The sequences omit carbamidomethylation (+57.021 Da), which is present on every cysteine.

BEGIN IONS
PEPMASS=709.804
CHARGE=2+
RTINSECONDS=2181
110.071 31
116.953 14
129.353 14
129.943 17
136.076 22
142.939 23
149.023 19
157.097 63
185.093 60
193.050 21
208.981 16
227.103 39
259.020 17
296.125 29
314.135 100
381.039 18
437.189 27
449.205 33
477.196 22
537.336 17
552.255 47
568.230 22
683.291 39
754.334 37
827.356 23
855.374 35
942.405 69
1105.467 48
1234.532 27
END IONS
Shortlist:
  SPEYSTAMGAGGGHP (prob. 0.99)
Chemical formula: C59H87N17O22S
Theoretical neutral mass: 1417.5932 Da
Share of listed intensity explained: 74%
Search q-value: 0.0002
Organism: Homo sapiens
Precursor neutral mass: 1417.593 Da
Matched peaks:
mz,ion
552.255,y7
683.291,y8
754.334,y9
855.374,y10
942.405,y11
1105.467,y12
1234.532,y13
185.093,b2
314.135,b3
477.196,b4
296.125,b3-18
157.097,a2
449.205,a4
227.103,int(PE)
110.071,imm H
136.076,imm Y

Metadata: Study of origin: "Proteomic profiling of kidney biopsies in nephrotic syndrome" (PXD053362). Sample: Homo sapiens. Experimental condition: material: laser-microdissected kidney biopsy tissue (FFPE); clinical group: idiopathic nephrotic syndrome. Digest: trypsin. Acquisition: HCD on Orbitrap Exploris 480.